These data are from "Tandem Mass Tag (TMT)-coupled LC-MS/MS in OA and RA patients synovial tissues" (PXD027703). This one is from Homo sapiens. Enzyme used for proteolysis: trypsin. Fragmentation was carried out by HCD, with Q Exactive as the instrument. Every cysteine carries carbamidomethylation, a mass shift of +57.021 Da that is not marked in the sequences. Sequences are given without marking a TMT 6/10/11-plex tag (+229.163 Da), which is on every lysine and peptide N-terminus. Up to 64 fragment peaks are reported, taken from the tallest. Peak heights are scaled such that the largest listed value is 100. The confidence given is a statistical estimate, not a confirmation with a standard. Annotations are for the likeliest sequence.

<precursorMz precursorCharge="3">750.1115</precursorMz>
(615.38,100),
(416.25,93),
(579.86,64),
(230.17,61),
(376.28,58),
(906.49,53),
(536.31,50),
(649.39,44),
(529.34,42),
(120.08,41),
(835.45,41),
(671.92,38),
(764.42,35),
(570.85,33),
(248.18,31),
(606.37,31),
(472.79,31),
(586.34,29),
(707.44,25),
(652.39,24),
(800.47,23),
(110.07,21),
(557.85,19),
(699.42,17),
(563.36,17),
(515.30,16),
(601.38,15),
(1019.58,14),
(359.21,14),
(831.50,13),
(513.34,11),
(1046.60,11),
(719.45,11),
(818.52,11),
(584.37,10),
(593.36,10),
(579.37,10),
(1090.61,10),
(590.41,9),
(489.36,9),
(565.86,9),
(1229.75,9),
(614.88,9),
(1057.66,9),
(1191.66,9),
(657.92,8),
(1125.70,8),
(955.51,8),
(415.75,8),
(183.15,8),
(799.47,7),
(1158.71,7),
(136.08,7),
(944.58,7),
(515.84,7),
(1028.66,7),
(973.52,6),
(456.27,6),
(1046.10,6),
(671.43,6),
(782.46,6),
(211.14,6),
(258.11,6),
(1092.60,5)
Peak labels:
- 230.17: whole tag
- 258.11: int(AAD)
- 359.21: b1
- 376.28: y1
- 416.25: b3²⁺
- 472.79: b4²⁺
- 529.34: b5²⁺
- 536.31: y2
- 570.85: b6-H2O²⁺
- 579.86: b6²⁺
- 606.37: b7-H2O²⁺
- 615.38: b7²⁺
- 649.39: y3
- 671.92: b8²⁺
- 707.44: b9²⁺
- 764.42: y4
- 800.47: b11²⁺
- 831.50: b3
- 835.45: y5
- 906.49: y6
- 944.58: b4
- 1019.58: y7
- 1057.66: b5
- 1090.61: y8
- 1158.71: b6
- 1191.66: y9
- 1229.75: b7
Top candidate: EKDILTAIAADLCK
Reliability: 0.99
Competing matches: none found
PTMs: only the fixed ones; Monoisotopic mass: 2247.3117 Da; Explained intensity: 67%; Protein: Aldehyde dehydrogenase family 3 member A2 (ALDH3A2, P51648); Location: 38-51; Protein's organism: Homo sapiens; Measured neutral mass: 2247.313 Da; Order taken from the database: K2-D3